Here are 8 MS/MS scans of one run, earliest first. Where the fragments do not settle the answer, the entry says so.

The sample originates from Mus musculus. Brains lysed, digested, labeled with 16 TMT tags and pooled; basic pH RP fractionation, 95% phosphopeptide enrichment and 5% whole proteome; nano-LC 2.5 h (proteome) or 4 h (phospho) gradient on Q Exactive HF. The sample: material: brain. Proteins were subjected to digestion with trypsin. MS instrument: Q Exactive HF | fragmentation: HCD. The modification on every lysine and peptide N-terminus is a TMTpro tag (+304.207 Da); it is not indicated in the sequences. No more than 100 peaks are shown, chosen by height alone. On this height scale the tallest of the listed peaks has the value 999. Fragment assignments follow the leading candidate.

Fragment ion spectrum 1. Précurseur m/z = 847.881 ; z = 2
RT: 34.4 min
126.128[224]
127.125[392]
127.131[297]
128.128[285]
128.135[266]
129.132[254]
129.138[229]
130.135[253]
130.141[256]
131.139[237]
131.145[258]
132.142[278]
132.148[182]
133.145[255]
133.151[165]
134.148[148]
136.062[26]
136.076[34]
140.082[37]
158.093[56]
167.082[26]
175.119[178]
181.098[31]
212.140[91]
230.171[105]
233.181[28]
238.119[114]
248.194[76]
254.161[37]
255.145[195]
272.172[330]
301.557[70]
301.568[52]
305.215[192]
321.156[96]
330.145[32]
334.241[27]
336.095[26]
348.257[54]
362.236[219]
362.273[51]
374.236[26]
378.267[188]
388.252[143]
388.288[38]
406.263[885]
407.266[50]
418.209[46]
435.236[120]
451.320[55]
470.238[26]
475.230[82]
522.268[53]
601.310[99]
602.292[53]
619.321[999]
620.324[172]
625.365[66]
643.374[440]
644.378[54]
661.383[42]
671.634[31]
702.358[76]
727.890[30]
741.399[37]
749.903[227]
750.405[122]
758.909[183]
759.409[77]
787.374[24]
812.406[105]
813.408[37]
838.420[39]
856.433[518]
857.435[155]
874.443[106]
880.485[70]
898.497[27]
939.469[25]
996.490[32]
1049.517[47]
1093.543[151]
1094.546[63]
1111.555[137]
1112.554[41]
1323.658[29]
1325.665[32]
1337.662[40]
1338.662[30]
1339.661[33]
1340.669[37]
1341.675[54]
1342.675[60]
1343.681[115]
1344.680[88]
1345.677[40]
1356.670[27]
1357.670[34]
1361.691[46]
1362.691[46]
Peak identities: 175.12 y1 | 272.17 y2 | 435.24 y3 | 522.27 y4 | 619.32 y5 | 406.26 b1 | 158.09 y1-NH3 | 254.16 y2-H2O | 255.15 y2-NH3 | 418.21 y3-NH3 | 601.31 y5-H2O | 602.29 y5-NH3 | 702.36 y6-H3PO4 | 856.43 y8-H3PO4 | 643.37 b4-H3PO4 | 378.27 a1 | 336.10 PGT[Phospho] internal | 136.08 imm(Y) | 305.22 intact tag | 126.13 reporter | 127.13 reporter | 127.13 reporter | 128.13 reporter | 128.14 reporter | 129.13 reporter | 129.14 reporter | 130.14 reporter | 130.14 reporter | 131.14 reporter | 131.15 reporter | 132.14 reporter | 132.15 reporter | 133.15 reporter | 133.15 reporter | 134.15 reporter | 407.27 b1 M+1 | 620.32 y5 M+1 | 644.38 b4-H3PO4 M+1 | 857.44 y8-H3PO4 M+1
Peptide: TPGT[Phospho]PGT[Phospho]PSYPR (0.65); else T[Phospho]PGTPGT[Phospho]PSYPR (0.35)
Source protein: Microtubule-associated protein 2 (Map2, P20357)

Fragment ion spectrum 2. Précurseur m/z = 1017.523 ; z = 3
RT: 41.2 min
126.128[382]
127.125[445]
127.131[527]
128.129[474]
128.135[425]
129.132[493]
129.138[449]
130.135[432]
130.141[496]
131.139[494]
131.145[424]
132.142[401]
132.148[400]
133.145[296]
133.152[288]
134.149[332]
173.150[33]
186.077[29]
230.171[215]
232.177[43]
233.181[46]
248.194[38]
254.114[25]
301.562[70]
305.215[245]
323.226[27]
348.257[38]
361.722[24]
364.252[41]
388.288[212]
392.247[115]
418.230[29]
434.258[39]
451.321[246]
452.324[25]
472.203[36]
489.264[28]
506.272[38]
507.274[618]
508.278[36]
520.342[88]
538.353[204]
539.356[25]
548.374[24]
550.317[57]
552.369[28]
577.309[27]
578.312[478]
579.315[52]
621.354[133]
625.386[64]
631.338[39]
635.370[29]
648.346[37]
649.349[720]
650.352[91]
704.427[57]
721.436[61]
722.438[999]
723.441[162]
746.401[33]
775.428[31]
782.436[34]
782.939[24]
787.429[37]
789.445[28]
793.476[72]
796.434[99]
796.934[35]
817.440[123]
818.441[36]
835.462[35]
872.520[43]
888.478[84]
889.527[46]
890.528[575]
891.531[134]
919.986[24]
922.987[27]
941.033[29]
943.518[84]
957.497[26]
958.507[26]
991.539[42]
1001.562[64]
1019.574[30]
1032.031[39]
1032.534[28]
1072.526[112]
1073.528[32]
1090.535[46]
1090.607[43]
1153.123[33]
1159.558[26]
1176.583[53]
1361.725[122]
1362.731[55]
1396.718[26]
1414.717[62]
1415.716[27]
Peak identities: 451.32 y1 | 538.35 y2 | 625.39 y3 | 722.44 y4 | 361.72 y4++ | 793.48 y5 | 890.53 y6 | 1019.57 y7 | 1090.61 y8 | 1361.73 y11 | 392.25 b1 | 507.27 b2 | 578.31 b3 | 649.35 b4 | 746.40 b5 | 817.44 b6 | 888.48 b7 | 1090.54 b9 | 520.34 y2-H2O | 704.43 y4-H2O | 872.52 y6-H2O | 1001.56 y7-H2O | 489.26 b2-H2O | 631.34 b4-H2O | 957.50 b8-H2O | 1072.53 b9-H2O | 1159.56 b10-H3PO4 | 796.43 b11-H3PO4++ | 1032.03 b16-H3PO4++ | 364.25 a1 | 550.32 a3 | 621.35 a4 | 789.45 a6 | 472.20 PSSAE internal | 305.22 intact tag | 126.13 reporter | 127.13 reporter | 127.13 reporter | 128.13 reporter | 128.14 reporter | 129.13 reporter | 129.14 reporter | 130.14 reporter | 130.14 reporter | 131.14 reporter | 131.15 reporter | 132.14 reporter | 132.15 reporter | 133.15 reporter | 133.15 reporter | 134.15 reporter | 452.32 y1 M+1 | 508.28 b2 M+1 | 539.36 y2 M+1 | 579.32 b3 M+1 | 650.35 b4 M+1 | 723.44 y4 M+1 | 796.93 b11-H3PO4++ M+1 | 818.44 b6 M+1 | 891.53 y6 M+1 | 958.51 b8-H2O M+1 | 1032.53 b16-H3PO4++ M+1 | 1073.53 b9-H2O M+1 | 1362.73 y11 M+1
Peptide: SDAAPAASDS[Phospho]KPSSAEPAPSSK (0.90); else SDAAPAAS[Phospho]DSKPSSAEPAPSSK (0.10)
Bond coverage: 17 of 21; Source protein: Brain acid soluble protein 1 (Basp1, Q91XV3)

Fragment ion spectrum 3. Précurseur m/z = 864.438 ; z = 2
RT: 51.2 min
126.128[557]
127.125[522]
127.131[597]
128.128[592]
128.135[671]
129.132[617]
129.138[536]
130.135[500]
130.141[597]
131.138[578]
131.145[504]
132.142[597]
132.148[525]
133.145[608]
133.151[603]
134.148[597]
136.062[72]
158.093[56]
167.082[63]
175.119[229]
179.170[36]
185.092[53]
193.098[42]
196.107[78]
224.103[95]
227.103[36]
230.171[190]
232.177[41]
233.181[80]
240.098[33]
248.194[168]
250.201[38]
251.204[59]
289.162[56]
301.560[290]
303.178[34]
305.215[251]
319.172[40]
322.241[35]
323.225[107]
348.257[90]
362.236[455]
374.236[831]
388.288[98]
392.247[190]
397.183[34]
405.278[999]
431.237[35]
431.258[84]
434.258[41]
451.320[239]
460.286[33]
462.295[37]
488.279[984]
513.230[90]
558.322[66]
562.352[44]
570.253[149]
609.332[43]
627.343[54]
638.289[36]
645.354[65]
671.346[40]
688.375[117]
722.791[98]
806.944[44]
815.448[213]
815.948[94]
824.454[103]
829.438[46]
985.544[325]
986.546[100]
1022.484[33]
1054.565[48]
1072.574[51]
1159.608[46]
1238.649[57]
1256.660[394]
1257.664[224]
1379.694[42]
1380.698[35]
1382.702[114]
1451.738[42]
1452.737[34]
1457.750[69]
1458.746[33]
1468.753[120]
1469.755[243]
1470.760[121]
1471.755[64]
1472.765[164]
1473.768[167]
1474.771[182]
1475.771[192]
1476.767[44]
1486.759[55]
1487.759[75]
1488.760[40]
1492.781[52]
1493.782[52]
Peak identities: 175.12 y1 | 303.18 y2 | 431.24 y3 | 688.38 y6 | 985.54 y9 | 1072.57 y10 | 1159.61 y11 | 1256.66 y12 | 158.09 y1-NH3 | 671.35 y6-NH3 | 1054.57 y10-H2O | 1238.65 y12-H2O | 558.32 b3-H3PO4 | 638.29 b3-H2O | 645.35 b4-H3PO4 | 829.44 b6-H3PO4 | 1022.48 b7-H2O | 815.45 parent-H3PO4++ | 305.22 intact tag | 126.13 reporter | 127.13 reporter | 127.13 reporter | 128.13 reporter | 128.14 reporter | 129.13 reporter | 129.14 reporter | 130.14 reporter | 130.14 reporter | 131.14 reporter | 131.15 reporter | 132.14 reporter | 132.15 reporter | 133.15 reporter | 133.15 reporter | 134.15 reporter | 815.95 parent-H3PO4++ M+1 | 986.55 y9 M+1 | 1257.66 y12 M+1
Peptide: S[Phospho]PSSPSLGSLQQR (0.99)
Bond coverage: 8 of 12; Source protein: CAP-Gly domain-containing linker protein 3 (Clip3, B9EHT4)

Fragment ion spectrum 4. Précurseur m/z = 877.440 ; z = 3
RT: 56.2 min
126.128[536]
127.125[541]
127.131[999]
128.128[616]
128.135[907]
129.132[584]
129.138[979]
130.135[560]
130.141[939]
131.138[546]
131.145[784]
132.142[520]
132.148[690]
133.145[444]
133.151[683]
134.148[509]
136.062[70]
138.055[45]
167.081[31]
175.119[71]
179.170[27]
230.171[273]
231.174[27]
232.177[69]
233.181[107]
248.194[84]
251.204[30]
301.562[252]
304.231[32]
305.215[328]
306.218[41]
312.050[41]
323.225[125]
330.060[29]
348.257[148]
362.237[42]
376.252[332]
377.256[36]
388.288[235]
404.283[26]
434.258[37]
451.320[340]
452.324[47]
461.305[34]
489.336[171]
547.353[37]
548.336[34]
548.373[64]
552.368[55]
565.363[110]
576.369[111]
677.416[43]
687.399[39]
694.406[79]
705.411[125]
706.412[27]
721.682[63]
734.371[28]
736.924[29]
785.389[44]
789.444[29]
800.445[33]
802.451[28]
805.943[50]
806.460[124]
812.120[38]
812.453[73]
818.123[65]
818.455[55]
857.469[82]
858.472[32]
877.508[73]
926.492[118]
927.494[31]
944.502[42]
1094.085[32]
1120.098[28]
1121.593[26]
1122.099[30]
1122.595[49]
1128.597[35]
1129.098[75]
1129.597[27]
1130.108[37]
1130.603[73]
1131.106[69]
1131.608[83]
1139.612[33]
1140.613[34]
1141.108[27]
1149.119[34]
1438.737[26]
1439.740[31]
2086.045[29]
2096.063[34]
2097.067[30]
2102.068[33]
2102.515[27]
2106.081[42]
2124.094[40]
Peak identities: 451.32 y1 | 565.36 y2 | 694.41 y3 | 857.47 y4 | 376.25 b1 | 489.34 b2 | 576.37 b3 | 705.41 b4 | 806.46 b5 | 547.35 y2-H2O | 548.34 y2-NH3 | 926.49 y5-H3PO4 | 1439.74 y6-NH3 | 736.92 y7-H3PO4++ | 687.40 b4-H2O | 348.26 a1 | 548.37 a3 | 677.42 a4 | 305.22 intact tag | 126.13 reporter | 127.13 reporter | 127.13 reporter | 128.13 reporter | 128.14 reporter | 129.13 reporter | 129.14 reporter | 130.14 reporter | 130.14 reporter | 131.14 reporter | 131.15 reporter | 132.14 reporter | 132.15 reporter | 133.15 reporter | 133.15 reporter | 134.15 reporter | 306.22 intact tag M+1 | 377.26 b1 M+1 | 452.32 y1 M+1 | 706.41 b4 M+1 | 858.47 y4 M+1 | 927.49 y5-H3PO4 M+1
Peptide: ALSETSS[Phospho]NKS[Phospho]YENK (0.45); else ALSETS[Phospho]S[Phospho]NKSYENK (0.25); else ALSETS[Phospho]SNKS[Phospho]YENK (0.20)
Source protein: Potassium voltage-gated channel subfamily B member 2 (Kcnb2, A6H8H5)

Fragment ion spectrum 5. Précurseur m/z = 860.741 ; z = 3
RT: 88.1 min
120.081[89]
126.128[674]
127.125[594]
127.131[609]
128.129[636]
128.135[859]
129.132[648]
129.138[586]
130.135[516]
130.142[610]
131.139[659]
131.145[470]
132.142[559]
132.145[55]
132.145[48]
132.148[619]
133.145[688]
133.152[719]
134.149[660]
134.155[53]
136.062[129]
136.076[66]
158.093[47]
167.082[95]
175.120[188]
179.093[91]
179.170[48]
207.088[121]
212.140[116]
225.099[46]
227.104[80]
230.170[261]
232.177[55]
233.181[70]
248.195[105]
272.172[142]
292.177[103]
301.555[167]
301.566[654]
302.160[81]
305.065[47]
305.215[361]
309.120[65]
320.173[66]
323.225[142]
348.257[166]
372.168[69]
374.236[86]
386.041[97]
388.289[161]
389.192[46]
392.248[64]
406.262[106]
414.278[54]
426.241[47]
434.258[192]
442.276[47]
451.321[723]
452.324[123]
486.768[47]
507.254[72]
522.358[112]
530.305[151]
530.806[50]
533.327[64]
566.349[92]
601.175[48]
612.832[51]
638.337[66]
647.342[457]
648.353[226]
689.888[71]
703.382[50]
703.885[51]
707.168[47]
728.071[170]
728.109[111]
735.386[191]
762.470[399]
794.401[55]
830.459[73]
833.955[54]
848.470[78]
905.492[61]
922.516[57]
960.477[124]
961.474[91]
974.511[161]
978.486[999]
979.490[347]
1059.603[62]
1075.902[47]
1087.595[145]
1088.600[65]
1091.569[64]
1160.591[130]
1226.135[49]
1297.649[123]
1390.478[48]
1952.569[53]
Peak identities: 175.12 y1 | 507.25 y5 | 794.40 y8 | 978.49 y10 | 1091.57 y11 | 434.26 b1 | 533.33 b2 | 735.39 b4 | 848.47 b5 | 905.49 b6 | 158.09 y1-NH3 | 389.19 y8-NH3++ | 960.48 y10-H2O | 1160.59 y12-H3PO4 | 1297.65 y13-H3PO4 | 830.46 b5-H2O | 974.51 b7-H3PO4 | 1087.60 b8-H3PO4 | 612.83 b9-H3PO4++ | 406.26 a1 | 305.22 intact tag | 126.13 reporter | 127.13 reporter | 127.13 reporter | 128.13 reporter | 128.14 reporter | 129.13 reporter | 129.14 reporter | 130.14 reporter | 130.14 reporter | 131.14 reporter | 131.15 reporter | 132.14 reporter | 132.15 reporter | 132.15 reporter | 132.15 reporter | 133.15 reporter | 133.15 reporter | 134.15 reporter | 134.16 reporter | 961.47 y10-H2O M+1 | 979.49 y10 M+1 | 1088.60 b8-H3PO4 M+1
Peptide: EVDSLGS[Phospho]IHS[Phospho]IPSTSVSTGSR (0.99)
Bond coverage: 10 of 20; Source protein: Serine/threonine-protein kinase TAO3 (Taok3, Q8BYC6)

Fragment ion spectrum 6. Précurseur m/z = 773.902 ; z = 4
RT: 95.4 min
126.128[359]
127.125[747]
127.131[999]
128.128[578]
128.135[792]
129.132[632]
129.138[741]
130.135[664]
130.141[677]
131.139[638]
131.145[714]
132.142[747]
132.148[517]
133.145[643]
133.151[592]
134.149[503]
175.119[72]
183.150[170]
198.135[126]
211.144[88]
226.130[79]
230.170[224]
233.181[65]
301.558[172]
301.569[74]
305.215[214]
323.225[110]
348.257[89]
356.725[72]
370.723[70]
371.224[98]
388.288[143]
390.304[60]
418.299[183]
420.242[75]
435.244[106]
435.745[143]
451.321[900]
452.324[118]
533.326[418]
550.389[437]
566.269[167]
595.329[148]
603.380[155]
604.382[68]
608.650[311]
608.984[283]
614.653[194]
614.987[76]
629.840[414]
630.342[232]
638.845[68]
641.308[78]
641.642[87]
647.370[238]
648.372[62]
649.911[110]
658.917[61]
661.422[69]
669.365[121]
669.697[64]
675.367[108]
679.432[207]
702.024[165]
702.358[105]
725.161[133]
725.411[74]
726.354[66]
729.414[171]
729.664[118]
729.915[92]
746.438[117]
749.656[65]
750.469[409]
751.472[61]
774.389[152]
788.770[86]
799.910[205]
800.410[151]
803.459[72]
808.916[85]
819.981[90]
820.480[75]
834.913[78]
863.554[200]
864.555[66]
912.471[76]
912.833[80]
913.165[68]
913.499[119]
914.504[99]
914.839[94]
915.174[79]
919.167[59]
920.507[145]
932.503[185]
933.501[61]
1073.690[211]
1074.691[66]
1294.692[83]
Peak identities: 451.32 y1 | 550.39 y2 | 679.43 y3 | 750.47 y4 | 863.55 y5 | 1073.69 y7 | 418.30 b1 | 533.33 b2 | 647.37 b3 | 746.44 b4 | 803.46 b5 | 932.50 b6 | 595.33 b8++ | 661.42 y3-H2O | 649.91 y9-H3PO4++ | 819.98 y12-H3PO4++ | 729.41 b4-NH3 | 629.84 b9-H3PO4++ | 799.91 b12-H3PO4++ | 390.30 a1 | 183.15 PI-CO internal | 211.14 PI internal | 305.22 intact tag | 126.13 reporter | 127.13 reporter | 127.13 reporter | 128.13 reporter | 128.14 reporter | 129.13 reporter | 129.14 reporter | 130.14 reporter | 130.14 reporter | 131.14 reporter | 131.15 reporter | 132.14 reporter | 132.15 reporter | 133.15 reporter | 133.15 reporter | 134.15 reporter | 452.32 y1 M+1 | 630.34 b9-H3PO4++ M+1 | 648.37 b3 M+1 | 751.47 y4 M+1 | 800.41 b12-H3PO4++ M+1 | 820.48 y12-H3PO4++ M+1 | 864.56 y5 M+1 | 933.50 b6 M+1 | 1074.69 y7 M+1
Peptide: LDNVGETRS[Phospho]PQDRS[Phospho]PILAEVK (0.99)
Bond coverage: 13 of 20; Source protein: Voltage-gated delayed rectifier potassium channel KCNH1 (Kcnh1, Q60603)

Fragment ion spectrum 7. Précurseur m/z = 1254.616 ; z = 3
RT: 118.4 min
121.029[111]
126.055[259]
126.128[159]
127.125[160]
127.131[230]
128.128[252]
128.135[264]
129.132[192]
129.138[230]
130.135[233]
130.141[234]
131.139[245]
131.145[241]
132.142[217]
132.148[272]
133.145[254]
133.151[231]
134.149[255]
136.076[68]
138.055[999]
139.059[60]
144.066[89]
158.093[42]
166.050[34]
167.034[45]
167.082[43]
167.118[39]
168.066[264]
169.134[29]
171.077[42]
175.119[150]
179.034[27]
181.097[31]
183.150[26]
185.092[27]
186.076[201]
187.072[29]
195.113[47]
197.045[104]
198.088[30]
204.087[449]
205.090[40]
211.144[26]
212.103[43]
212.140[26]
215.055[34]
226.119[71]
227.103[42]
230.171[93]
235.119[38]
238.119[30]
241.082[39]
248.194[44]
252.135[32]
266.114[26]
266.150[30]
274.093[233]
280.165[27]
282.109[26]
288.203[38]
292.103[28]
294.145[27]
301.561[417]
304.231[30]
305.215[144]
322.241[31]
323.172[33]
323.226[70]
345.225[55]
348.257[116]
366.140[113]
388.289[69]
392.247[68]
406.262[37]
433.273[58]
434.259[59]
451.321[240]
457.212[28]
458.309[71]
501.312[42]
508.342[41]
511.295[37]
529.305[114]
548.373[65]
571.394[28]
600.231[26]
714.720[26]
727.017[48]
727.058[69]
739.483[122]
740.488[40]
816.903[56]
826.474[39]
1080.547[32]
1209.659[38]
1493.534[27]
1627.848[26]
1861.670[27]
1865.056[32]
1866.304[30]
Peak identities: 175.12 y1 | 288.20 y2 | 345.23 y3 | 458.31 y4 | 571.39 y5 | 739.48 y7 | 1080.55 y10 | 392.25 b1 | 529.31 b2 | 826.47 b5 | 816.90 b12++ | 158.09 y1-NH3 | 1865.06 y19-H3PO4 | 511.30 b2-H2O | 501.31 a2 | 305.22 intact tag | 126.13 reporter | 127.13 reporter | 127.13 reporter | 128.13 reporter | 128.14 reporter | 129.13 reporter | 129.14 reporter | 130.14 reporter | 130.14 reporter | 131.14 reporter | 131.15 reporter | 132.14 reporter | 132.15 reporter | 133.15 reporter | 133.15 reporter | 134.15 reporter | 740.49 y7 M+1
Peptide: SHPSLSTTNQQM[Oxidation]S[Phospho]PIIQSVGSTSSS[Phospho]PALLGIR (0.20); else SHPSLSTTNQQM[Oxidation]SPIIQSVGS[Phospho]TSSS[Phospho]PALLGIR (0.15); else SHPSLSTTNQQM[Oxidation]SPIIQS[Phospho]VGSTSSS[Phospho]PALLGIR (0.15); else SHPSLSTTNQQM[Oxidation]SPIIQSVGST[Phospho]SSS[Phospho]PALLGIR (0.10); else other (0.40)

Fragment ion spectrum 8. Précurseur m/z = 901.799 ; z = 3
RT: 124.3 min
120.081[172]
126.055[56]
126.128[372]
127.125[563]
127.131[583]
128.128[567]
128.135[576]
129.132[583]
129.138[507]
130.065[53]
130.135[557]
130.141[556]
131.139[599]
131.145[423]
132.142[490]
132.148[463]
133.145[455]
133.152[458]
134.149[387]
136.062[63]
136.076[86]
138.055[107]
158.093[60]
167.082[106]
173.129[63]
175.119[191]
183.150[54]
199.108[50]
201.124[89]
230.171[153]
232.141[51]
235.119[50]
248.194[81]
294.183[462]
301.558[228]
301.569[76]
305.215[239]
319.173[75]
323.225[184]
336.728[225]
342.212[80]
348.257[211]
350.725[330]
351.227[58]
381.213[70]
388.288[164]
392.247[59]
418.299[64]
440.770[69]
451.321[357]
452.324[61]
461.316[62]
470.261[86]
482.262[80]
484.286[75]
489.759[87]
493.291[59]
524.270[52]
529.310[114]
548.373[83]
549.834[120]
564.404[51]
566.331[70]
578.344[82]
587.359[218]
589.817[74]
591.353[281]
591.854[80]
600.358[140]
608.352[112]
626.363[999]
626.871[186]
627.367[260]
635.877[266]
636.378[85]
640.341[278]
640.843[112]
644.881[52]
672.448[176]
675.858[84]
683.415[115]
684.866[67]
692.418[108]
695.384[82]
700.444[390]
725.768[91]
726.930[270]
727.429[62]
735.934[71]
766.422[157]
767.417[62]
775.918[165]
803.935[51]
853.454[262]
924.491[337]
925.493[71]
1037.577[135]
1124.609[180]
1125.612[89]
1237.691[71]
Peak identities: 175.12 y1 | 232.14 y2 | 319.17 y3 | 529.31 y5 | 626.36 y6 | 461.32 b1 | 684.87 b10++ | 158.09 y1-NH3 | 608.35 y6-H2O | 695.38 y7-H3PO4 | 766.42 y8-H3PO4 | 853.45 y9-H3PO4 | 924.49 y10-H3PO4 | 1037.58 y11-H3PO4 | 1124.61 y12-H3PO4 | 1237.69 y13-H3PO4 | 587.36 b3-H3PO4 | 294.18 b3-H3PO4++ | 700.44 b4-H3PO4 | 350.73 b4-H3PO4++ | 489.76 b6-H2O++ | 493.29 b7-H3PO4++ | 549.83 b8-H3PO4++ | 589.82 b8-H2O++ | 600.36 b9-H3PO4++ | 640.34 b9-H2O++ | 635.88 b10-H3PO4++ | 675.86 b10-H2O++ | 692.42 b11-H3PO4++ | 735.93 b12-H3PO4++ | 775.92 b12-H2O++ | 173.13 SL-CO internal | 199.11 PT internal | 201.12 SL internal | 305.22 intact tag | 126.13 reporter | 127.13 reporter | 127.13 reporter | 128.13 reporter | 128.14 reporter | 129.13 reporter | 129.14 reporter | 130.14 reporter | 130.14 reporter | 131.14 reporter | 131.15 reporter | 132.14 reporter | 132.15 reporter | 133.15 reporter | 133.15 reporter | 134.15 reporter | 351.23 b4-H3PO4++ M+1 | 627.37 y6 M+1 | 636.38 b10-H3PO4++ M+1 | 640.84 b9-H2O++ M+1 | 925.49 y10-H3PO4 M+1 | 1125.61 y12-H3PO4 M+1
Peptide: RGS[Phospho]IPTSLTALSLASAS[Phospho]PPLSGR (0.99)
Bond coverage: 7 of 22; Source protein: Liprin-alpha 4 (Ppfia4, B8QI36)